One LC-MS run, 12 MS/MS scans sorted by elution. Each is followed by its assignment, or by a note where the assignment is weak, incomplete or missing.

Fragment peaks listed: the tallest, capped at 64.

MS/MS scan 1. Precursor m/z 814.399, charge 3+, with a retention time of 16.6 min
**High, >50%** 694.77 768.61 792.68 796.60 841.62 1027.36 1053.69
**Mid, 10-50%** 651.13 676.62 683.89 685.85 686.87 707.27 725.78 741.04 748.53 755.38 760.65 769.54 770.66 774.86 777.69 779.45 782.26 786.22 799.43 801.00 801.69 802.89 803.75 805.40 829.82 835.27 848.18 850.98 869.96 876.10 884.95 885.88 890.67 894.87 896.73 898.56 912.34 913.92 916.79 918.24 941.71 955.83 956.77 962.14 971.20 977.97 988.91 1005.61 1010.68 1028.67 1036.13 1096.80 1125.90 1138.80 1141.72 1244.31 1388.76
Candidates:
* KTTTSPSQ[+0.9840]NLSQNPDPNQIDVR (0.40)
* KTTTSPSQN[+0.9840]LSQNPDPNQIDVR (0.25)
* KTTTSPSQNLSQ[+0.9840]NPDPNQIDVR (0.15)
* KTTTSPSQNLSQN[+0.9840]PDPNQIDVR (0.10)
From protein: PB1 domain-containing protein (MHJ_0662, Q4A926)
Neutral mass: 2440.175 Da
Peak identities (top candidate): [(694.77, "b13(2+)"), (748.53, "y13(2+)"), (801.00, "b15(2+)"), (805.40, "y14(2+)"), (841.62, "y7"), (869.96, "y15(2+)"), (913.92, "y16(2+)"), (1005.61, "y18(2+)"), (1027.36, "b19(2+)"), (1053.69, "y9"), (1388.76, "b13")]

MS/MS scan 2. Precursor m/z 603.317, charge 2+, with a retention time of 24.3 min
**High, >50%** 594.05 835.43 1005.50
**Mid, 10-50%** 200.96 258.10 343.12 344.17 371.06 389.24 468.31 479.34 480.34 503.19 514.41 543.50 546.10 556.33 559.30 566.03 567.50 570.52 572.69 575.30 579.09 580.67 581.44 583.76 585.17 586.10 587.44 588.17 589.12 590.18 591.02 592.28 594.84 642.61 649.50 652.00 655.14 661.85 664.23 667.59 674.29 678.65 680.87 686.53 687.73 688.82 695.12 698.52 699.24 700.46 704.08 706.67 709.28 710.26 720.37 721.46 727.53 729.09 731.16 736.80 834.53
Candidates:
* AEGINLQ[+0.9840]FGQK (0.50)
* AEGIN[+0.9840]LQFGQK (0.40)
* AEGINLQFGQ[+0.9840]K (0.05)
From protein: NADH oxidase (nox, Q4AAP9)
Neutral mass: 1204.619 Da
Peak identities (top candidate): [(200.96, "b2"), (258.10, "b3"), (371.06, "b4"), (468.31, "b5-NH3"), (479.34, "y4"), (480.34, "y4 isotope"), (503.19, "y9(2+)"), (594.05, "prec-H2O(2+)"), (709.28, "b7-H2O"), (721.46, "y6"), (727.53, "b7"), (835.43, "y7"), (1005.50, "y9")]

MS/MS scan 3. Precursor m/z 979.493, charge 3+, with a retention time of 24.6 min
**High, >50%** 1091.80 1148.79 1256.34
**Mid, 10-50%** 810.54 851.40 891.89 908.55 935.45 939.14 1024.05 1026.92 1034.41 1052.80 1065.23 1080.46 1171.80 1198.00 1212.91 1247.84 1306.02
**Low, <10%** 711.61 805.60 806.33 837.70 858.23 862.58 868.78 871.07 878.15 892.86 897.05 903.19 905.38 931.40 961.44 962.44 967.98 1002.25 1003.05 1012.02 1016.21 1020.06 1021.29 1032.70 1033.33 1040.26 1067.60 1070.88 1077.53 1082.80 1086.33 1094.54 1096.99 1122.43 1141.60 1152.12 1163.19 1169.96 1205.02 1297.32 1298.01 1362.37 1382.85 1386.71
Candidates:
* VILVSQN[+0.9840]GGESQNQEYQETEKNLVTK (0.55)
* VILVSQ[+0.9840]NGGESQNQEYQETEKNLVTK (0.05)
Neutral mass: 2935.457 Da
Peak identities (top candidate): [(805.60, "y13(2+)"), (851.40, "b9-H2O"), (862.58, "y14(2+)"), (1003.05, "b18(2+)"), (1034.41, "y17(2+)"), (1067.60, "b11-H2O"), (1091.80, "y19(2+)"), (1148.79, "y20(2+)"), (1256.34, "y22(2+)"), (1306.02, "y23(2+)")]

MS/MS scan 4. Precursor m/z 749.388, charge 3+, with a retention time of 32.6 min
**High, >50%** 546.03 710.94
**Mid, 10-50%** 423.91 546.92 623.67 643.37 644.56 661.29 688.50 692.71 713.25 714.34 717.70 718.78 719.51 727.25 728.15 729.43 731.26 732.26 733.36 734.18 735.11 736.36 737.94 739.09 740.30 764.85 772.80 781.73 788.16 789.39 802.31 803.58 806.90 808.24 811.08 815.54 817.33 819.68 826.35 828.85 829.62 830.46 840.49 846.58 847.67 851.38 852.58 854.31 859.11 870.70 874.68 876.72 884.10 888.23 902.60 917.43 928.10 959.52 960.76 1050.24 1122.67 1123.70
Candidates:
* DGRFIEALGYYNPQQKFAK isolated at M+1 (0.75)
* DGRFIEALGYYN[+0.9840]PQQKFAK (0.15)
* DGRFIEALGYYNPQQ[+0.9840]KFAK (0.05)
From protein: Small ribosomal subunit protein bS16 (rpsP, Q4AA52)
Neutral mass: 2245.142 Da (M+1 peak)
Peak identities (top candidate): [(643.37, "b11(2+)"), (710.94, "y18(3+)"), (846.58, "y7"), (902.60, "b8"), (1050.24, "b18(2+)"), (1122.67, "b10")]

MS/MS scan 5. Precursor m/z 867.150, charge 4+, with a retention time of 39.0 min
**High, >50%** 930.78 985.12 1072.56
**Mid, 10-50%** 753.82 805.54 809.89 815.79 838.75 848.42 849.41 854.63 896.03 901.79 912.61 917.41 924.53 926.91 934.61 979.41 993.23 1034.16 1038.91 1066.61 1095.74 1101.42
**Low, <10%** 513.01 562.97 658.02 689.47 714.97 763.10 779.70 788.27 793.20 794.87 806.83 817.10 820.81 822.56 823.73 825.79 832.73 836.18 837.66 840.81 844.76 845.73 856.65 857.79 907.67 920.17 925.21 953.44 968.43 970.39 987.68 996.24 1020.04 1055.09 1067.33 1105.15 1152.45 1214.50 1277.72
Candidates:
* YSDFYSQFPQLDKDKNPDDQVEQGYYFK isolated at M+1 (0.75)
* YSDFYSQFPQ[+0.9840]LDKDKNPDDQVEQGYYFK (0.05)
Neutral mass: 3464.571 Da (M+1 peak)
Peak identities (top candidate): [(805.54, "y6"), (844.76, "b21(3+)"), (901.79, "y22(3+)"), (930.78, "y23(3+)"), (934.61, "y7"), (985.12, "y24(3+)"), (987.68, "y16(2+)"), (1034.16, "y25(3+)"), (1072.56, "y26(3+)"), (1101.42, "y27(3+) or y18(2+)"), (1214.50, "y20(2+)")]

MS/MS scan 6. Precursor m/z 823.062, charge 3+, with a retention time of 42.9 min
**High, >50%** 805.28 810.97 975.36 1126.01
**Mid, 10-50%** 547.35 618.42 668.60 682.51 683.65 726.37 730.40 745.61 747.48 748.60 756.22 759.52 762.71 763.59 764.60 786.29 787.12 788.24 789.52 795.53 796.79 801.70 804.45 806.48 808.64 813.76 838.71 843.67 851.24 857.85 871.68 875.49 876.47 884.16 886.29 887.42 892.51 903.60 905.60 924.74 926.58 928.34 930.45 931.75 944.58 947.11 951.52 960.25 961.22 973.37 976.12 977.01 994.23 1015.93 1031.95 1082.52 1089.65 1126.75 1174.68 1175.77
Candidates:
* NTSTLSEEEIN[+0.9840]KMIQEAEENR isolated at M+1 (0.35)
* NTSTLSEEEINKMIQ[+0.9840]EAEENR isolated at M+1 (0.10)
Neutral mass: 2466.164 Da (M+1 peak)
Peak identities (top candidate): [(547.35, "y4"), (618.42, "y5"), (747.48, "y6"), (875.49, "y7"), (973.37, "b9-H2O"), (975.36, "y16(2+)"), (1031.95, "y17(2+)"), (1082.52, "y18(2+)"), (1089.65, "b19(2+)"), (1126.01, "y19(2+)")]

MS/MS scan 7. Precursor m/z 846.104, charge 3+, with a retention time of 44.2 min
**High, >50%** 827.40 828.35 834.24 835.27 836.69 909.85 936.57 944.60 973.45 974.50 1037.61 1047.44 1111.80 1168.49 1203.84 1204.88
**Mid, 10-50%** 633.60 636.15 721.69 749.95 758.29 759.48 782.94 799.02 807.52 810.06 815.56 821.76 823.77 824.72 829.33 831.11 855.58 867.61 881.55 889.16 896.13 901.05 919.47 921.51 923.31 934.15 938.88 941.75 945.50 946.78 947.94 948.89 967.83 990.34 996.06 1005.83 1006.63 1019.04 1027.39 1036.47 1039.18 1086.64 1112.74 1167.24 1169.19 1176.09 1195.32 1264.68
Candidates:
* KALENSDYDIDLAINWLNKNGK isolated at M+2 (0.35)
* KALENSDYDIDLAINWLNKN[+0.9840]GK isolated at M+1 (0.25)
* KALEN[+0.9840]SDYDIDLAINWLNKNGK isolated at M+1 (0.25)
* KALENSDYDIDLAINWLN[+0.9840]KNGK isolated at M+1 (0.10)
From protein: Elongation factor Ts (tsf, Q4A8V6)
Neutral mass: 2535.290 Da (M+2 peak)
Peak identities (top candidate): [(636.15, "y11(2+)"), (749.95, "y13(2+)"), (758.29, "b7"), (807.52, "y14(2+)"), (889.16, "y15(2+)"), (921.51, "b8"), (946.78, "y16(2+)"), (973.45, "y8"), (990.34, "y17(2+)"), (1036.47, "b9"), (1086.64, "y9"), (1111.80, "y19(2+)"), (1203.84, "y21(2+)"), (1264.68, "b11")]

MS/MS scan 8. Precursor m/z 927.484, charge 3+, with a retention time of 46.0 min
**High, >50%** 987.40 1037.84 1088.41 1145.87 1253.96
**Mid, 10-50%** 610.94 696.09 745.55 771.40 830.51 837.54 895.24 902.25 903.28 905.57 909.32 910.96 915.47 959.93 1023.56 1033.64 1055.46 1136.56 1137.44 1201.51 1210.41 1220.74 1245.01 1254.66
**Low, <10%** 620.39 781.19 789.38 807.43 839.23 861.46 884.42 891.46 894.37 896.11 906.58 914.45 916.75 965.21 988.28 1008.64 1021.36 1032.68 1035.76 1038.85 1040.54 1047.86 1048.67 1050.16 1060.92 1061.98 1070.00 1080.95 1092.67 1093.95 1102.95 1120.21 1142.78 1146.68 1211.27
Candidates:
* SGESEDTTIADLAVAVSSGQIKTGSLSR isolated at M+1 (0.99)
Bonds covered: 13 of 27
From protein: Enolase (eno, Q4AA88)
Neutral mass: 2779.430 Da (M+1 peak)
Peak identities: [(620.39, "y6"), (696.09, "y14(2+)"), (745.55, "y15(2+)"), (781.19, "y16(2+)"), (789.38, "b8-H2O"), (837.54, "y17(2+)"), (861.46, "y8"), (895.24, "y18(2+)"), (959.93, "b20(2+)"), (987.40, "y20(2+)"), (1037.84, "y21(2+)"), (1080.95, "b22(2+)"), (1088.41, "y22(2+) or b11-H2O"), (1145.87, "y23(2+)"), (1210.41, "y24(2+)"), (1220.74, "y12"), (1253.96, "y25(2+)")]

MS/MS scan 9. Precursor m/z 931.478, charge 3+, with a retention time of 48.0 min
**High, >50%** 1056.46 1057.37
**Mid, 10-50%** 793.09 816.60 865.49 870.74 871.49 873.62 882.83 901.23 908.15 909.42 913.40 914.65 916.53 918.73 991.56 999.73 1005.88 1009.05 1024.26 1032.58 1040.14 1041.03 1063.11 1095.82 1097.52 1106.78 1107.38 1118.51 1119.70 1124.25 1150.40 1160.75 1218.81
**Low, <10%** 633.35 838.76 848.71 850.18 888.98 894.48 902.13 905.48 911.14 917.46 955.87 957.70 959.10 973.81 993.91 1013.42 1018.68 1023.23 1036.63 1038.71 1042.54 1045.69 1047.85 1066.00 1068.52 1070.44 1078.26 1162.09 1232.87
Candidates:
* ETDFSVDFSSSQTSLASQKIPFLTR isolated at M+1 (0.75)
Neutral mass: 2791.412 Da (M+1 peak)
Peak identities: [(633.35, "y5"), (816.60, "b15(2+)"), (999.73, "y18(2+)"), (1057.37, "y19(2+)"), (1106.78, "y20(2+)"), (1150.40, "y21(2+)"), (1160.75, "y10")]

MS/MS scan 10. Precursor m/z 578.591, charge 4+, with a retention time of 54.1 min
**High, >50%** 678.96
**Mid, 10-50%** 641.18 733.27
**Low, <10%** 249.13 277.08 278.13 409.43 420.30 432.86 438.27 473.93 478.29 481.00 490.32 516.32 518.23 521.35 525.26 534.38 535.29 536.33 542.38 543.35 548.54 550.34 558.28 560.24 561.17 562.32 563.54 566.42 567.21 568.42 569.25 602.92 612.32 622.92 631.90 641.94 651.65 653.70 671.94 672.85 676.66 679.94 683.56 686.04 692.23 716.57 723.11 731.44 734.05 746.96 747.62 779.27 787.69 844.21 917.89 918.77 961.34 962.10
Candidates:
* IYISFIESILGKEISQKLTK isolated at M+1 (0.98)
Bonds covered: 6 of 19
From protein: Chaperone protein DnaJ (dnaJ, Q601X8)
Neutral mass: 2310.335 Da (M+1 peak)
Peak identities: [(249.13, "a2"), (277.08, "b2"), (612.32, "y16(3+)"), (622.92, "y11(2+)"), (641.18, "y17(3+)"), (678.96, "y18(3+)"), (733.27, "y19(3+)"), (787.69, "y14(2+)"), (917.89, "y16(2+)"), (961.34, "y17(2+)")]

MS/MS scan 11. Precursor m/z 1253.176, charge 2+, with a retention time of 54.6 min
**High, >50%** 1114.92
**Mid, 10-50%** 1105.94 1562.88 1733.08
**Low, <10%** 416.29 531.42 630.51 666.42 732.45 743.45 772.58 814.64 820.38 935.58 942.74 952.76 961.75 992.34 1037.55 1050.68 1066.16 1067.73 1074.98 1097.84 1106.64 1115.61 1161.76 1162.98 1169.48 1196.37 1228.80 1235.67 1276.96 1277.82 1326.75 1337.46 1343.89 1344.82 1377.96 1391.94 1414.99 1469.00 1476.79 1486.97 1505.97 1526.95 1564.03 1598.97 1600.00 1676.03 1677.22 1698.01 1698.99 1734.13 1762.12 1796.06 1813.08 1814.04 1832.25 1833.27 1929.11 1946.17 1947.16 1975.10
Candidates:
* IYPGKNVGIGNDDSLFALVDGIVK isolated at M+1 (0.90)
Bonds covered: 14 of 23
From protein: Large ribosomal subunit protein bL27 (rpmA, Q601F3)
Neutral mass: 2504.337 Da (M+1 peak)
Peak identities: [(416.29, "y4"), (630.51, "y6"), (743.45, "y7"), (772.58, "b7"), (814.64, "y8"), (942.74, "b9"), (961.75, "y9"), (1074.98, "y10"), (1105.94, "y22-H2O(2+)"), (1114.92, "y22(2+)"), (1161.76, "y11"), (1196.37, "y23(2+)"), (1228.80, "b12"), (1276.96, "y12"), (1277.82, "y12 isotope"), (1326.75, "b13-NH3"), (1343.89, "b13"), (1344.82, "b13 isotope"), (1391.94, "y13"), (1562.88, "y15"), (1564.03, "y15 isotope"), (1733.08, "y17"), (1734.13, "y17 isotope"), (1762.12, "b17"), (1832.25, "y18"), (1833.27, "y18 isotope")]

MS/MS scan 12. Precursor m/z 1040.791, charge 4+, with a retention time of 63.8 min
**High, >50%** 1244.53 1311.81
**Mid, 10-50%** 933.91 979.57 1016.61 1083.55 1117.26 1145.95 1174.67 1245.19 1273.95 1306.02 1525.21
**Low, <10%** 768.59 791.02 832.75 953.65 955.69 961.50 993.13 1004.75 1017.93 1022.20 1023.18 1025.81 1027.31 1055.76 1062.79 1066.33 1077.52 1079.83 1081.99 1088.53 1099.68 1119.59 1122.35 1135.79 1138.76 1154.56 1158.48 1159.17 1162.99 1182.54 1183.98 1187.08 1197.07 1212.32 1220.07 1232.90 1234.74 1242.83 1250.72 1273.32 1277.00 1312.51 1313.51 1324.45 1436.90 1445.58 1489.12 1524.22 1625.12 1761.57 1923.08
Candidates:
* LINSPISSVSLASNEFDDFSEKIESINTKDELVEFLK isolated at M+2 (0.30)
* LINSPISSVSLASN[+0.9840]EFDDFSEKIESINTKDELVEFLK isolated at M+1 (0.30)
* LINSPISSVSLASNEFDDFSEKIESIN[+0.9840]TKDELVEFLK isolated at M+1 (0.20)
* LIN[+0.9840]SPISSVSLASNEFDDFSEKIESINTKDELVEFLK isolated at M+1 (0.05)
From protein: Putative ATP-binding protein (MHJ_0592, Q4A995)
Neutral mass: 4159.135 Da (M+2 peak)
Peak identities (top candidate): [(768.59, "y13(2+)"), (953.65, "y16(2+)"), (1016.61, "y26(3+)"), (1083.55, "y28(3+) or a11"), (1174.67, "y31(3+)"), (1212.32, "y32(3+)"), (1244.53, "y33(3+)"), (1311.81, "y35(3+) or b24(2+)"), (1524.22, "y26(2+)")]

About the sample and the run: The study covers Mesomycoplasma hyopneumoniae J and Mesomycoplasma hyopneumoniae 7448. The peptides result from digestion with trypsin. The spectra come from LTQ Orbitrap Elite, and fragmentation was by CID. Fragment m/z values are accurate only to about 0.5.